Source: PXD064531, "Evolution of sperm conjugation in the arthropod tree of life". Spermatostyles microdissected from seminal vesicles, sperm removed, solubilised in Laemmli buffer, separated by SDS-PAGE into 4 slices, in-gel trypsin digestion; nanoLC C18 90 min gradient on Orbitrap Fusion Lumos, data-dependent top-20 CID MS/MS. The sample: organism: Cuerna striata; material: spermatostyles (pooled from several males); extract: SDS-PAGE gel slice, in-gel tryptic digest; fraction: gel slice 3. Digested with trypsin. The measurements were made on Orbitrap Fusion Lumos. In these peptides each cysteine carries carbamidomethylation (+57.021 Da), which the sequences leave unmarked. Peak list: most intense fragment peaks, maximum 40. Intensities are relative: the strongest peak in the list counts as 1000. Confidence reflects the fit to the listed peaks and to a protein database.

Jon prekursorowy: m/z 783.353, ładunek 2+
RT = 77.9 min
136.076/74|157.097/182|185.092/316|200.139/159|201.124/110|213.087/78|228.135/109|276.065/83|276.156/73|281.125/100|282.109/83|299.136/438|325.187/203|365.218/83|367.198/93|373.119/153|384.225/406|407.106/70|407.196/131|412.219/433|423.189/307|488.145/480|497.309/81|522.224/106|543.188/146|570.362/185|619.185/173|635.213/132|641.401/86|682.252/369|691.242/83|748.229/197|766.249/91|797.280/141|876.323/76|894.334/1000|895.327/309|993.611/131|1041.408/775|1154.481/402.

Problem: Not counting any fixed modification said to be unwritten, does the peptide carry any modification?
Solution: No, none.

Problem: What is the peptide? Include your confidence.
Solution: {"SPNIIFPDCDMEK": 0.99}

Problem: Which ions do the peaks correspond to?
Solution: 157.097 is a2 | 185.092 is b2 | 200.139 is internal NI-CO | 213.087 is internal PD | 228.135 is internal NI | 276.065 is internal DC | 276.156 is y2 | 281.125 is b3-H2O | 282.109 is b3-NH3 | 299.136 is b3 | 325.187 is internal PNI | 373.119 is internal PDC | 384.225 is a4 | 407.106 is internal CDM | 407.196 is y3 | 412.219 is b4 | 488.145 is internal PDCD | 522.224 is y4 | 619.185 is internal PDCDM | 682.252 is y5 | 748.229 is internal PDCDME | 797.280 is y6 | 876.323 is y7-H2O | 894.334 is y7 | 1041.408 is y8 | 1154.481 is y9

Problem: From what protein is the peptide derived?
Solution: Aldehyde dehydrogenase domain-containing protein (g.37477, A0A1B6H0R1, Cuerna arida), residues 287 to 299 (not unique: other genes encoding it, 1).

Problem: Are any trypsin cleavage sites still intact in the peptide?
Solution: No missed sites.

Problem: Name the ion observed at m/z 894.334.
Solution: m/z 894.334: y7, the last 7 residues (PDCDMEK), charge 1+.

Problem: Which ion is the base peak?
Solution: Ion y7 is the peak at m/z 894.334: the last 7 residues (PDCDMEK), charge 1+.